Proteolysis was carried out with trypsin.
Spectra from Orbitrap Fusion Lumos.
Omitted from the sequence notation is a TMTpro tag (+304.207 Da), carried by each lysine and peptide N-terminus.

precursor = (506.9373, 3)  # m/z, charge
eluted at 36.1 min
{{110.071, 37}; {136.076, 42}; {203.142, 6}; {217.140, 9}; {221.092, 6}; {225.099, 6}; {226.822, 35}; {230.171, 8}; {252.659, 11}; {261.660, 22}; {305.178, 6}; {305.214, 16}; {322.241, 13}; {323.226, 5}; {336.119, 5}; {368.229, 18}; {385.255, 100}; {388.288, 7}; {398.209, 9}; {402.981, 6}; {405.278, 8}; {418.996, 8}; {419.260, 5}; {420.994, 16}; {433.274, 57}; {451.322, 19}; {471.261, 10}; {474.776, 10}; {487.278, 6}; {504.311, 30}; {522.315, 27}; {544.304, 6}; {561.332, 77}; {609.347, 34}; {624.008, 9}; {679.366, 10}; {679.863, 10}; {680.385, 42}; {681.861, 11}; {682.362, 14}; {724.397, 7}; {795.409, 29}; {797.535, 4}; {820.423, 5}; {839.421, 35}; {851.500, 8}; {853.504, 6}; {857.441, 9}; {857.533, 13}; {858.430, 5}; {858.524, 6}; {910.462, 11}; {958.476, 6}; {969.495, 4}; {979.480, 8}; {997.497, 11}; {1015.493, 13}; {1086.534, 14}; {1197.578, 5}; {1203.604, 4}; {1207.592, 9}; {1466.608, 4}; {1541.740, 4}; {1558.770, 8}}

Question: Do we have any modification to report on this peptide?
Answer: Nope.

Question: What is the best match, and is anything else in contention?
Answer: QAGYDASHPLR, 0.99

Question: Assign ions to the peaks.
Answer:
mz,ion
110.071,imm. H
136.076,imm. Y
221.092,GY internal
225.099,SH internal
261.660,y4^2
305.178,y5^2
305.214,tag ion
336.119,GYD internal
368.229,y3-NH3
385.255,y3
398.209,y7^2
405.278,a1
433.274,b1
487.278,b2-NH3
504.311,b2
522.315,y4
544.304,b3-NH3
561.332,b3
609.347,y5
680.385,y6
724.397,b4
795.409,y7
839.421,b5
910.462,b6
958.476,y8
969.495,a7
979.480,b7-H2O
997.497,b7
1015.493,y9
1086.534,y10

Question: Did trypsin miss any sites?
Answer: Zero missed sites.